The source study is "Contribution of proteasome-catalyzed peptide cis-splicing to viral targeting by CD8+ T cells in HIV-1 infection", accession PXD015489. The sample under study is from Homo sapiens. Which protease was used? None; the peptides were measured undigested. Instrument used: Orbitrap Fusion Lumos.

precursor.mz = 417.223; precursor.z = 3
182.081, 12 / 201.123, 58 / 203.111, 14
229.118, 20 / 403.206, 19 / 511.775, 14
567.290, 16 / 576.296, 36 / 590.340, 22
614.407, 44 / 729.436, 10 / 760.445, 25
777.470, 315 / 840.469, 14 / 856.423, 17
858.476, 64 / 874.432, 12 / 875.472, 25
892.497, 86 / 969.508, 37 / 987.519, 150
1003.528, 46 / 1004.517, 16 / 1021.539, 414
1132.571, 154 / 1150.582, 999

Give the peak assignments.
y1 +Y: 182.08
y6: 777.47
y7 +D: 892.50
y8 +E: 1021.54
y9 +E: 1150.58
b2 +VE: 229.12
y4-NH3: 590.34
y6-NH3: 760.45
y7-NH3: 875.47
y8-H2O: 1003.53
y8-NH3: 1004.52
y9-H2O: 1132.57
a2: 201.12

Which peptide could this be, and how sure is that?
#1 VEEDGIRRLY - 99%

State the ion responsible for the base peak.
m/z 1150.582 is identified as y9, representing the last 9 residues (EEDGIRRLY), charge 1+.

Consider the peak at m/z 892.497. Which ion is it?
That peak, m/z 892.497, is y7: the last 7 residues (DGIRRLY), charge 1+.

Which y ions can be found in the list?
y1, y6, y7, y8 and y9.